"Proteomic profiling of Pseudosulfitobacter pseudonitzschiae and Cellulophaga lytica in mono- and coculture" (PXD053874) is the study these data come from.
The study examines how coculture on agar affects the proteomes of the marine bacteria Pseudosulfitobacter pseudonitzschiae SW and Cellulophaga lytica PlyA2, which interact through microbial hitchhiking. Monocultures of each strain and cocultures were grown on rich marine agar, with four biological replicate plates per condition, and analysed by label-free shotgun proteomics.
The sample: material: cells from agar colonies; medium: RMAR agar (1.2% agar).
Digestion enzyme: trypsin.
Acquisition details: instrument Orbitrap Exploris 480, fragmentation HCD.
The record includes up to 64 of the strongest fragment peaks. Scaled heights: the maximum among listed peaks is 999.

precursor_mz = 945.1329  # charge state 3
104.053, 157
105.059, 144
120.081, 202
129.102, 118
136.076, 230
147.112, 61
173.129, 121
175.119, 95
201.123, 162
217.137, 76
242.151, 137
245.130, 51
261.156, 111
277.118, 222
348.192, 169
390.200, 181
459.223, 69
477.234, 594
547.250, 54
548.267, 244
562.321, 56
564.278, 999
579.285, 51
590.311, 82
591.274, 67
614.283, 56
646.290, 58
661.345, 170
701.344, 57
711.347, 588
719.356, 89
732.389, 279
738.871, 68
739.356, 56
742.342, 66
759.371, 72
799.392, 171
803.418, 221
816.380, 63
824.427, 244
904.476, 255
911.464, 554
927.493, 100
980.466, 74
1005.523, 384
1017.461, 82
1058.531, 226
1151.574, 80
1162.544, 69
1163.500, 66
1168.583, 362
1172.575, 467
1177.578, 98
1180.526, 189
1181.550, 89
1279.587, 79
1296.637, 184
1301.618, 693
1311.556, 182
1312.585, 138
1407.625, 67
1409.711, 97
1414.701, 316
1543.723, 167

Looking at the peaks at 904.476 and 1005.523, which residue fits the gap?
They sit 101.047 apart, and that matches threonine (T) (residue mass 101.048).

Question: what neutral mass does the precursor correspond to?
Multiplying (m/z − 1.00728) by 3 gives a neutral mass of 2832.377 Da.

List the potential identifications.
* LMNETGINSGYMILQYTTAALASENK (99%)

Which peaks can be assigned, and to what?
147.112 = y1 | 261.156 = y2 | 390.200 = y3 | 477.234 = y4 | 548.267 = y5 | 661.345 = y6 | 732.389 = y7 | 803.418 = y8 | 904.476 = y9 | 1005.523 = y10 | 1168.583 = y11 | 1296.637 = y12 | 1409.711 = y13 | 245.130 = b2 | 646.290 = b6 | 759.371 = b7 | 1017.461 = b10 | 1180.526 = b11 | 1311.556 = b12 | 129.102 = y1-H2O | 459.223 = y4-H2O | 1151.574 = y11-NH3 | 742.342 = b7-NH3 | 1163.500 = b11-NH3 | 1407.625 = b13-NH3 | 217.137 = a2 | 104.053 = imm(M) | 136.076 = imm(Y)